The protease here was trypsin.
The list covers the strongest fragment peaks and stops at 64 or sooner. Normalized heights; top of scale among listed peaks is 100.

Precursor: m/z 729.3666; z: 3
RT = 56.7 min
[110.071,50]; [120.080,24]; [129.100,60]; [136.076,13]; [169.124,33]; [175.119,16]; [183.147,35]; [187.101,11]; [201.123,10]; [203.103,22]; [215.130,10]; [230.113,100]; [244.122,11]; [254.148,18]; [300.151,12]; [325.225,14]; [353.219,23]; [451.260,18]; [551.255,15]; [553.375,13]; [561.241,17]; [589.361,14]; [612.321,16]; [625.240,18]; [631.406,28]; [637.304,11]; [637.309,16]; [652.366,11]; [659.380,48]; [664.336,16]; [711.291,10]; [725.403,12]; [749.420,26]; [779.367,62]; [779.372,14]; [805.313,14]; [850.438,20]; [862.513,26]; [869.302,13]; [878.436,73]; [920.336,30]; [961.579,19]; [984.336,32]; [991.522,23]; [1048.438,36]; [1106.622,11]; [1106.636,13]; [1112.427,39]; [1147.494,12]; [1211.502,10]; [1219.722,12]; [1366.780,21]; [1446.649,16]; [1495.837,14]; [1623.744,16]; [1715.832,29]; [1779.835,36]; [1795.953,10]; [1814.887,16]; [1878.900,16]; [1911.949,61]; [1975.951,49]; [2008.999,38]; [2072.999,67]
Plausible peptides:
#1 IPPVGVIGELVKDEDGDM[+15.9949]MR (prob. 50%)
#2 IPPVGVIGELVKDEDGDMM[+15.9949]R (prob. 45%)
The site of the modification is ambiguous.
Precursor neutral mass: 2185.078 Da
Annotated peaks (top candidate): y1 = 175.119 | y5 = 625.240 | y7 = 869.302 | y8 = 984.336 | y9 = 1112.427 | y10 = 1211.502 | y14 = 1623.744 | y16 = 1779.835 | y17 = 1878.900 | y18 = 1975.951 | y19 = 2072.999 | b9 = 862.513 | b13^2+ = 659.380 | y5-64 = 561.241 | y7-64 = 805.313 | y8-64 = 920.336 | y9-64 = 1048.438 | y13-64 = 1446.649 | y16-64 = 1715.832 | y17-64 = 1814.887 | y18-64 = 1911.949 | y19-64 = 2008.999 | a2 = 183.147 | int. PVG = 254.148 | int. PVGV = 353.219